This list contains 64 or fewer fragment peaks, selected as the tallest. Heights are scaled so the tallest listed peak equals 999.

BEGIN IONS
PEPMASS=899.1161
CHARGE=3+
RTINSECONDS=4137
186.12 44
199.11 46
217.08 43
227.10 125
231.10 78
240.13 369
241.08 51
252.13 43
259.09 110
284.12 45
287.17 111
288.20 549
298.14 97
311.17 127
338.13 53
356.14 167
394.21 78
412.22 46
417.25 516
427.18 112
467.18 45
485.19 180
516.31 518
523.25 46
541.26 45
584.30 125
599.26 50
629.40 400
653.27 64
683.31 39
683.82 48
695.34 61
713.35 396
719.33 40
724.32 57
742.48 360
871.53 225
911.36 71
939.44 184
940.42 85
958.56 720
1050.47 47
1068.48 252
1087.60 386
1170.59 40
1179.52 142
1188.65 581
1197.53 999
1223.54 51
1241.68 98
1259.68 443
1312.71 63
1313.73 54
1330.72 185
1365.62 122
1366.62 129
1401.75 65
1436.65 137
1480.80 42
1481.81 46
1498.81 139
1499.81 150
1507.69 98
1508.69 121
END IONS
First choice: KGTPAEEPEEEPAAATESELLVEIR (prob. 99%)
Calculated monoisotopic mass: 2694.3236 Da; Precursor mass error: +1.1 ppm; Backbone bonds with an ion: 19 of 24; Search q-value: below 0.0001; Observed mass: 2694.326 Da
Fragment ions: 1197.53 b(11)+, 958.56 y(8)+, 1188.65 y(10)+, 288.20 y(2)+, 516.31 y(4)+, 417.25 y(3)+, 1259.68 y(11)+, 629.40 y(5)+, 713.35 b(7)+, 1087.60 y(9)+, 240.13 internal PAA, 742.48 y(6)+, 1068.48 b(10)+, 871.53 y(7)+, 1330.72 y(12)+, 939.44 b(9)+, 485.19 internal EEPE, 356.14 internal EEP, 1499.81 y(14)+ iso1, 1179.52 b(11)-H2O+, 1498.81 y(14)+, 1436.65 b(14)+, 1366.62 b(13)+ iso1, 311.17 internal PAAA, 227.10 internal EP, 584.30 b(6)+, 1365.62 b(13)+, 1508.69 b(15)+ iso1, 427.18 internal PAEE, 287.17 b(3)+, 259.09 internal EE, 1241.68 y(11)-H2O+, 1507.69 b(15)+, 298.14 internal PAE, 231.10 internal TE, 1401.75 y(13)+, 1312.71 y(12)-H2O+, 695.34 b(7)-H2O+, 338.13 internal EEP-H2O, 241.08 internal EE-H2O, 599.26 b(11)++, 683.82 b(13)++ iso1, 1050.47 b(10)-H2O+, 412.22 internal PAAAT, 1481.81 y(14)-H2O+ iso1, 199.11 internal TP, 541.26 internal PAAATE, 186.12 b(2)+, 217.08 internal ES, 1480.80 y(14)-H2O+, 683.31 b(13)++

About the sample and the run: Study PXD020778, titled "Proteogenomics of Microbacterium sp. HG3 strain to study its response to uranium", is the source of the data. The sample was sourced from Microbacterium sp. Sample details: strain: HG3. Digest: trypsin. Spectrometer: Q Exactive HF.